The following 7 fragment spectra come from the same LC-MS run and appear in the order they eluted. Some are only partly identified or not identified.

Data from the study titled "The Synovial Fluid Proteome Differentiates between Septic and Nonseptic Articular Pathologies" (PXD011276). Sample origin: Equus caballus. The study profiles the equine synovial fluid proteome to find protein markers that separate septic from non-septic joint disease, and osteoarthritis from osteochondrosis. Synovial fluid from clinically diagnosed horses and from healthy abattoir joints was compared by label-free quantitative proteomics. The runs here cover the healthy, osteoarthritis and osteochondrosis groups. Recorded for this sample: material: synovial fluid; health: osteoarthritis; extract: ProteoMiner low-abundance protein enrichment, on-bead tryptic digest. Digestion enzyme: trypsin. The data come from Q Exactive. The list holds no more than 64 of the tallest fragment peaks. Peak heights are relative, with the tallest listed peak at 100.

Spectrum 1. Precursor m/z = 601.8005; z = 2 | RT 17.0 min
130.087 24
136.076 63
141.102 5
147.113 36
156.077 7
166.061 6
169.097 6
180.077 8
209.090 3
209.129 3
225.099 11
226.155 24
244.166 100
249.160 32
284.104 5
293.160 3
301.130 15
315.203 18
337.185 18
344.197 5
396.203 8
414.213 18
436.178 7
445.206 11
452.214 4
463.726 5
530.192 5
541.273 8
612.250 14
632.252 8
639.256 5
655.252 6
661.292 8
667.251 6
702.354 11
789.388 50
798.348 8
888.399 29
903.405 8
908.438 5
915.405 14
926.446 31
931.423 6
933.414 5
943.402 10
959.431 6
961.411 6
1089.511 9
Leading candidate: IYHSHIDAPK with a sodium ion in place of a proton (+21.982 Da) (unlocalised)
Match confidence: fairly confident, 90%
Other candidates: none found
From protein: Ceruloplasmin (CP, F6PQ46)
What each peak is: y1-NH3 (130.087), Y immonium (136.076), AP-CO internal (141.102), y1 (147.113), AP internal (169.097), HS internal (225.099), y2-H2O (226.155), y2 (244.166), a2 (249.160), YH internal (301.130), y3 (315.203), b3-H2O (396.203), b3 (414.213), y4 (452.214), y8 2+ (463.726), y6 (702.354), y7 (789.388), b7 (888.399), y8-H2O (908.438), y8 (926.446), b8 (959.431), y9 (1089.511)

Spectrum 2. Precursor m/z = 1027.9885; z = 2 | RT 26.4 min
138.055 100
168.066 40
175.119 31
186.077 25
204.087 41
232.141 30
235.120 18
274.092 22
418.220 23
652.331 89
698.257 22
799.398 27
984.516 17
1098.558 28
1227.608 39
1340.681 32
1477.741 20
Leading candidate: QC[+57.0215]TSTHLENGKFPHWGR
Match confidence: leaning, 75%
Other candidates: none found
What each peak is: y1 (175.119), y2 (232.141), PH internal (235.120), y3 (418.220), y5 (652.331), b6-NH3 (698.257), y6 (799.398), y8 (984.516), y9 (1098.558), y10 (1227.608), y11 (1340.681), y12 (1477.741)

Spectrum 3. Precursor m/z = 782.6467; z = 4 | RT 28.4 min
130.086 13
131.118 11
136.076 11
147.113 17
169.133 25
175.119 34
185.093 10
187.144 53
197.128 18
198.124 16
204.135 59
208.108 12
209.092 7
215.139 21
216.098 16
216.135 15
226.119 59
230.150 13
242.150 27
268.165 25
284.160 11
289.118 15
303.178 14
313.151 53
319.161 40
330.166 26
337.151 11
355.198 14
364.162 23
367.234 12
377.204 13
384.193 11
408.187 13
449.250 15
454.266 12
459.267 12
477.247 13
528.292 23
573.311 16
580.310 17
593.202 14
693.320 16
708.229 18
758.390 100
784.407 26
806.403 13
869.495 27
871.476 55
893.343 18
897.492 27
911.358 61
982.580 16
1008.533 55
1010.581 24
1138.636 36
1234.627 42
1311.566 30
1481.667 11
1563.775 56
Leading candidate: KRQDQQIIQPQSPVAVGQSKPGC[+57.0215]YDN[+0.9840]GK
Match confidence: fairly confident, 90%
Other candidates: none found
Bond coverage: 11 of 27; From protein: Fibronectin (FN1, Q28377)
What each peak is: y1-NH3 (130.086), Y immonium (136.076), y1 (147.113), y2 (204.135), PVA internal (268.165), SPV internal (284.160), PQS internal (313.151), y3 (319.161), SPVA internal (355.198), PVAV internal (367.234), b6-NH3 2+ (384.193), b7 2+ (449.250), b4 (528.292), PQSPVA internal (580.310), PGC[+57.0215]YD internal (593.202), PGC[+57.0215]YDN[+0.9840] internal (708.229), b6 (784.407), a7 (869.495), y8-H2O (893.343), b7 (897.492), y8 (911.358), a8 (982.580), b8 (1010.581), b9 (1138.636), y12 (1311.566), y14 (1481.667)

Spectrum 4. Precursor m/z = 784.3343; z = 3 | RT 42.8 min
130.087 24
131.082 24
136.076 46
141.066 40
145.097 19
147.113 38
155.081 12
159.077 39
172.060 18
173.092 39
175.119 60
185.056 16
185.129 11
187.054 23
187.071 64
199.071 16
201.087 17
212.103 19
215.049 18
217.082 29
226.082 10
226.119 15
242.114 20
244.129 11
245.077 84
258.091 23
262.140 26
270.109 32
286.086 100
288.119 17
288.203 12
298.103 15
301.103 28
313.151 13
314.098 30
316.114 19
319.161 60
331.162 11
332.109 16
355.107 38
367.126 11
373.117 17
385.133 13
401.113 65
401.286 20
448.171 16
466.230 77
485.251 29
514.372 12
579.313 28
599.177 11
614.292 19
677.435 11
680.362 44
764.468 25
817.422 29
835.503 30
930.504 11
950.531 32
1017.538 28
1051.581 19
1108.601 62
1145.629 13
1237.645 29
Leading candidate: C[+39.9949]AADESAENC[+57.0215]DKSLHTLFGDK
Match confidence: leaning, 75%
Other candidates: none found
What each peak is: y1-NH3 (130.087), y1 (147.113), a2 (187.054), b2 (215.049), y2-H2O (244.129), a3 (258.091), y2 (262.140), ESA-H2O internal (270.109), b3 (286.086), ESA internal (288.119), ADE-H2O internal (298.103), DKS-H2O internal (313.151), DES-H2O internal (314.098), ADE internal (316.114), y3 (319.161), DKS internal (331.162), DES internal (332.109), a4 (373.117), b4 (401.113), y4 (466.230), y5 (579.313), b6-H2O (599.177), y6 (680.362), y7 (817.422), y8 (930.504), y9 (1017.538), y10 (1145.629)

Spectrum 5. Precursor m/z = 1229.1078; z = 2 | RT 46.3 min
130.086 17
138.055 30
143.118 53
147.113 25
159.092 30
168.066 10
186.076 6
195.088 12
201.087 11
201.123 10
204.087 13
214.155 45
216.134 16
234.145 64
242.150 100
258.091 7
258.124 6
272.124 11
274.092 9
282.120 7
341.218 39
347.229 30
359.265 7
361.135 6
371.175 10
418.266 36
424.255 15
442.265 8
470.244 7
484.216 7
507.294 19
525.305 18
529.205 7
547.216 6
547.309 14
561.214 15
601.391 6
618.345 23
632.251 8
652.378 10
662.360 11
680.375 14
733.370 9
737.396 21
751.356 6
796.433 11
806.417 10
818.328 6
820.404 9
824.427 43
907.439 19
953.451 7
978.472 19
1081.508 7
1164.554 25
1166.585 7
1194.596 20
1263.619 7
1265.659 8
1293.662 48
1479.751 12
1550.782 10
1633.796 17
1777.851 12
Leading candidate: [+57.0215]-LAVTTHGSPC[+57.0215]LVWASSDAEALSK
Match confidence: leaning, 75%
Other candidates: none found
What each peak is: y1-NH3 (130.086), a1 (143.118), y1 (147.113), W immonium (159.092), HG internal (195.088), AE internal (201.087), VT internal (201.123), a2 (214.155), y2-H2O (216.134), y2 (234.145), b2 (242.150), PC[+57.0215] internal (258.091), WA internal (258.124), AEA internal (272.124), HGS internal (282.120), b3 (341.218), y3 (347.229), ASSD internal (361.135), PC[+57.0215]L internal (371.175), y4 (418.266), b4-H2O (424.255), b4 (442.265), PC[+57.0215]LV internal (470.244), b5-H2O (525.305), y5 (547.309), y6 (618.345), a6 (652.378), b6-H2O (662.360), b6 (680.375), y7 (733.370), b7 (737.396), a8 (796.433), b8-H2O (806.417), y8 (820.404), b8 (824.427), y9 (907.439), y10 (978.472), b10 (1081.508), y11 (1164.554), b11 (1194.596), y12 (1263.619), a12 (1265.659), b12 (1293.662), b13 (1479.751), b14 (1550.782), y15 (1633.796), y17 (1777.851)

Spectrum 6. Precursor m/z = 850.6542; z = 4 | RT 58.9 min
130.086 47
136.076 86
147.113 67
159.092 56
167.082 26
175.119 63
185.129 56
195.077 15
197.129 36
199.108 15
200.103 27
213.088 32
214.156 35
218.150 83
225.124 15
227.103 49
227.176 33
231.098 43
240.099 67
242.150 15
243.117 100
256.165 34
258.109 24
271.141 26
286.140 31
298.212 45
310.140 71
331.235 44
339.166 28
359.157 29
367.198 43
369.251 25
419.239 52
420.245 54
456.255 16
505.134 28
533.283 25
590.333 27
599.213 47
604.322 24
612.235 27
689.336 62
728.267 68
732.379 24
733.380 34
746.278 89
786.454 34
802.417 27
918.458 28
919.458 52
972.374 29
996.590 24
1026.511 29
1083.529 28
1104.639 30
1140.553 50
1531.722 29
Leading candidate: QLNC[+57.0215]DDPETEQAALLAVDYINSHIH[+57.0215]QGYK
Match confidence: doubtful, 35%
Other candidates: none found
What each peak is: y1-NH3 (130.086), Y immonium (136.076), y1 (147.113), a2 (214.156), b2-NH3 (225.124), b2 (242.150), AAL internal (256.165), QAA internal (271.141), AVD internal (286.140), ALL internal (298.212), b3-NH3 (339.166), TEQ internal (359.157), y3 (367.198), AALL internal (369.251), NC[+57.0215]DD internal (505.134), y5 (689.336), b6-H2O (728.267), y19 3+ (733.380), b6 (746.278), y6 (802.417), b8 (972.374), y8 (1026.511), y9 (1140.553), y12 (1531.722)

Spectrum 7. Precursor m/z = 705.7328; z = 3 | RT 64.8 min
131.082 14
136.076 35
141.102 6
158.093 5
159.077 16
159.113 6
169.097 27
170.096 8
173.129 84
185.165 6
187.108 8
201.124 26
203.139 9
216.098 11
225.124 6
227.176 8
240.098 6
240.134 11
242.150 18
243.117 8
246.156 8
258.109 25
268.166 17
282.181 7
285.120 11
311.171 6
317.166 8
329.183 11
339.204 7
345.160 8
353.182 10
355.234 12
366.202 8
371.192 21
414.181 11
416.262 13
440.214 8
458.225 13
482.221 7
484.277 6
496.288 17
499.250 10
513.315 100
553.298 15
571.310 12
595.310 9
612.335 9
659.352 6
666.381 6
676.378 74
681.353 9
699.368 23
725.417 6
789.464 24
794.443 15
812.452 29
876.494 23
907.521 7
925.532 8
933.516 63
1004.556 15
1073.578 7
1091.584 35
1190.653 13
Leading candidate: TVQELQLLVSAGSLYPAVAR
Match confidence: leaning, 75%
Other candidates: none found
What each peak is: SA-CO internal (131.082), Y immonium (136.076), PA-CO internal (141.102), y1-NH3 (158.093), SA internal (159.077), VS-CO internal (159.113), PA internal (169.097), a2 (173.129), VS internal (187.108), b2 (201.124), SAG internal (216.098), LL internal (227.176), QE-H2O internal (240.098), LQ internal (242.150), y2 (246.156), QE internal (258.109), PAV internal (268.166), b3-H2O (311.171), b3 (329.183), PAVA internal (339.204), QEL-H2O internal (353.182), LQL internal (355.234), QEL internal (371.192), y4 (416.262), b4-H2O (440.214), b4 (458.225), ELQL internal (484.277), y5-NH3 (496.288), QELQ internal (499.250), y5 (513.315), b5-H2O (553.298), b5 (571.310), y6-NH3 (659.352), y6 (676.378), b6-H2O (681.353), b6 (699.368), y7 (789.464), b7-H2O (794.443), b7 (812.452), y8 (876.494), b8-H2O (907.521), b8 (925.532), y9 (933.516), y10 (1004.556), y11-H2O (1073.578), y11 (1091.584), y12 (1190.653)